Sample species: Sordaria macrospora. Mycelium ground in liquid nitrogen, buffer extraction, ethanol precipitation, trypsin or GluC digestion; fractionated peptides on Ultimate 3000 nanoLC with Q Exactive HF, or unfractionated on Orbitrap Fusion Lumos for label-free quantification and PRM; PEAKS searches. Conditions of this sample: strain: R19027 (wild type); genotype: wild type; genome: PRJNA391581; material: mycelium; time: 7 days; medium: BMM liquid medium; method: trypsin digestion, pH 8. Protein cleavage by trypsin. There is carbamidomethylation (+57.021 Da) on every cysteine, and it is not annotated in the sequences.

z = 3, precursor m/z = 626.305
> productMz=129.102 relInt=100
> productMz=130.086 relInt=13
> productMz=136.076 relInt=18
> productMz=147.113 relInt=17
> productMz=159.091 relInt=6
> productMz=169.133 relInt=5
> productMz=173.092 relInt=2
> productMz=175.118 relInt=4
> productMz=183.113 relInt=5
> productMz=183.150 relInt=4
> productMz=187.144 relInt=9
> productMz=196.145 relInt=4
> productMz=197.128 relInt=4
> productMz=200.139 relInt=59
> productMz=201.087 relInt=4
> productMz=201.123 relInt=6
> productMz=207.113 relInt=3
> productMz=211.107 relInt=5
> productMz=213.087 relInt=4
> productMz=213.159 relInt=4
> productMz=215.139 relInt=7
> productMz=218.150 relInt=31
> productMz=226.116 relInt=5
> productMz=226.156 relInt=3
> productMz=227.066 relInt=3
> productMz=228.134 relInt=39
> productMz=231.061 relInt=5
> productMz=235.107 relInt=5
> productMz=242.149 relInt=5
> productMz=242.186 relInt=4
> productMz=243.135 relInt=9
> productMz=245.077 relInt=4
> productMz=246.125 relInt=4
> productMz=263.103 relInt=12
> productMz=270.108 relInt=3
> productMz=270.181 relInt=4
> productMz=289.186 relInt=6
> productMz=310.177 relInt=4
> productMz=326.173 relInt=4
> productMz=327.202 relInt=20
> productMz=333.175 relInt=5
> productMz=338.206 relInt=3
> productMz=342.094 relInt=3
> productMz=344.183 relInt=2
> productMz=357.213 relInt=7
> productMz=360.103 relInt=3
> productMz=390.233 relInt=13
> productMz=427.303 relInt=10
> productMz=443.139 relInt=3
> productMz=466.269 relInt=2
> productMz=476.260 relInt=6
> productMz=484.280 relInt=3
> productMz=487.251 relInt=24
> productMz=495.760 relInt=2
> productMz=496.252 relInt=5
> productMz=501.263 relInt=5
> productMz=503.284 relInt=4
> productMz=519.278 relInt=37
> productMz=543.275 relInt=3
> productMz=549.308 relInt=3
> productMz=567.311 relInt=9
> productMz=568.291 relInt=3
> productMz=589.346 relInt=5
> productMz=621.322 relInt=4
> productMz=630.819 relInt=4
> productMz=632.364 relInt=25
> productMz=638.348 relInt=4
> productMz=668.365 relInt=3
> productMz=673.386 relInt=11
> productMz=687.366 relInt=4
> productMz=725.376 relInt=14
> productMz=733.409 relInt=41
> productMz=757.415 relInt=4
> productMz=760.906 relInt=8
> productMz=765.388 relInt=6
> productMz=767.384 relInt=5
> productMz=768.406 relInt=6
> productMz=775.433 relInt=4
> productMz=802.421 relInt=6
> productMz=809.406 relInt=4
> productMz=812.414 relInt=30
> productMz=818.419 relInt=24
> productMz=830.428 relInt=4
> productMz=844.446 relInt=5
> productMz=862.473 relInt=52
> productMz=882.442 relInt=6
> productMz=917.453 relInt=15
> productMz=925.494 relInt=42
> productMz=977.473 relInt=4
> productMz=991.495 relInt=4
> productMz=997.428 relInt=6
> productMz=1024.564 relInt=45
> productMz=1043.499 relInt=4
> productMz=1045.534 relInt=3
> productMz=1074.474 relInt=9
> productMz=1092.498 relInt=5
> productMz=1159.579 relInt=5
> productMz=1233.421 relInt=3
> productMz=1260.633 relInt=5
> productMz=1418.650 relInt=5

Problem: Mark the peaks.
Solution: 147.113 = y1 +K; 218.150 = y2 +A; 289.186 = y3 +A; 390.233 = y4 +T; 519.278 = y5 +E; 632.364 = y6 +I; 733.409 = y7 +T; 977.473 = y9 +DE; 1092.498 = y10 +D; 242.149 = b2 +QI; 484.280 = b4 +LE; 129.102 = y1-H2O; 130.086 = y1-NH3; 200.139 = y2-H2O; 201.123 = y2-NH3; 501.263 = y5-H2O; 844.446 = y8-H2O; 338.206 = b3-NH3; 466.269 = b4-H2O; 567.311 = b5-H2O; 568.291 = b5-NH3; 638.348 = b6-H2O; 767.384 = b7-H2O; 326.173 = int LET-H2O; 342.094 = int EDD-H2O; 344.183 = int LET; 360.103 = int EDD

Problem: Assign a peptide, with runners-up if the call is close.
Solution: QILETAEDDETIETAAK - high, 99%
Further peaks fit a co-eluting peptide: NIVLSGGSTLYK [z=2] - 228.134 = b2; 310.177 = y2; 327.202 = b3; 668.365 = y6; 812.414 = y8; 925.494 = y9; 1024.564 = y10